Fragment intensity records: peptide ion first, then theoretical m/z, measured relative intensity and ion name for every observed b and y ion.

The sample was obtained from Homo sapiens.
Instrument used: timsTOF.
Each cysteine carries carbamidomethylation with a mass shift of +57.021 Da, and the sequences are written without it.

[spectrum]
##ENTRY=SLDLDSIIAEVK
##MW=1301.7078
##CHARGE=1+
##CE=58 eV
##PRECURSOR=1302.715
446.2609,100 <y4>
631.2933,96 <b6>
987.5721,95 <y9>
1057.5411,90 <b10>
1156.6096,87 <b11>
857.4615,82 <b8>
559.3450,72 <y5>
744.3774,58 <b7>
759.4611,58 <y7>
672.4291,54 <y6>
928.4986,47 <b9>
874.4880,46 <y8>

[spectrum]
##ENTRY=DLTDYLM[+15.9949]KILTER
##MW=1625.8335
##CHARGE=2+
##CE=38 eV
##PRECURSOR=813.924
405.2092,100 <y3>
759.4723,99 <y6>
1297.6820,90 <y10>
1109.5547,82 <b9>
518.2933,74 <y4>
1182.6552,70 <y9>
631.3774,68 <y5>
906.5077,66 <y7>
608.2562,64 <b5>
721.3403,62 <b6>
1222.6388,60 <b10>
445.1929,54 <b4>
1019.5918,54 <y8>
304.1616,11 <y2>

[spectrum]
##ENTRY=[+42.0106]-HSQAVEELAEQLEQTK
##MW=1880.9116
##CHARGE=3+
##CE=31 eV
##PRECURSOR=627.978
466.2045,100 <b4>
504.2433,100 <b9++>
875.4469,99 <y7>
376.2191,98 <y3>
565.2729,94 <b5>
823.3581,93 <b7>
694.3155,85 <b6>
618.3457,75 <y5>
946.4840,74 <y8>
505.2617,72 <y4>
1059.5681,71 <y9>
936.4421,62 <b8>
1317.6532,56 <y11>
746.4043,55 <y6>
1007.4792,55 <b9>
1136.5219,33 <b10>
1188.6107,24 <y10>